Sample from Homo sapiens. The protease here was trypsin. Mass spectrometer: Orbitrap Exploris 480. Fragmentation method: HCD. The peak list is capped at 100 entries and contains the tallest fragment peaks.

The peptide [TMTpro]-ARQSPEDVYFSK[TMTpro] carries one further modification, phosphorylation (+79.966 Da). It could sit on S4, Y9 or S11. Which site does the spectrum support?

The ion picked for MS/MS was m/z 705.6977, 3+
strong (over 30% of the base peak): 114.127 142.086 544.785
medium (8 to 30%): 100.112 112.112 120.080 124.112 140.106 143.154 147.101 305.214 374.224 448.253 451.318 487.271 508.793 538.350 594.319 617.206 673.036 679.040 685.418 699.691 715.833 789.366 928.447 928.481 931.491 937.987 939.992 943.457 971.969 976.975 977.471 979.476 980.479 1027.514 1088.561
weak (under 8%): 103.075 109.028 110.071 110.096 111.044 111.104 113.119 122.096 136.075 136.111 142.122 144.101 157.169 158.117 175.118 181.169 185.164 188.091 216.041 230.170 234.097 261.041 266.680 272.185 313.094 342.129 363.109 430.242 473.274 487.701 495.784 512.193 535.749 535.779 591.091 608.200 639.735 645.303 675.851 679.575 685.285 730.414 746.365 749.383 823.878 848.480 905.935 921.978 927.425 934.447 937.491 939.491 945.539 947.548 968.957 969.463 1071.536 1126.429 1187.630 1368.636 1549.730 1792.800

y2 at 538.350, y3 at 685.418 and b9^2 at 715.833: consistent with Y9, not with S11. There is a fit between b7^2 at 544.785, b8^2 at 594.319 and b7 at 1088.561 and Y9, and none between b7^2 at 544.785, b8^2 at 594.319 and b7 at 1088.561 and S4. So it is Y9: [TMTpro]-ARQSPEDVY[Phospho]FSK[TMTpro].

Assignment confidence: 99%
Peak labels: F immonium (120.080) | Y immonium (136.075) | Y(ph) immonium (216.041) | b2^2 (266.680) | whole tag (305.214) | internal PED (342.129) | b4^2 (374.224) | y1 (451.318) | b6^2 (487.271) | b7-H2O^2 (535.779) | y2 (538.350) | b7^2 (544.785) | b8^2 (594.319) | precursor-H3PO4^3 (673.036) | y3 (685.418) | precursor-H2O^3 (699.691) | b9^2 (715.833) | b4-NH3 (730.414) | b10^2 (789.366) | b11-H2O^2 (823.878) | y4 (928.447) | y5 (1027.514) | b7-NH3 (1071.536) | b7 (1088.561) | b8 (1187.630) | y8 (1368.636)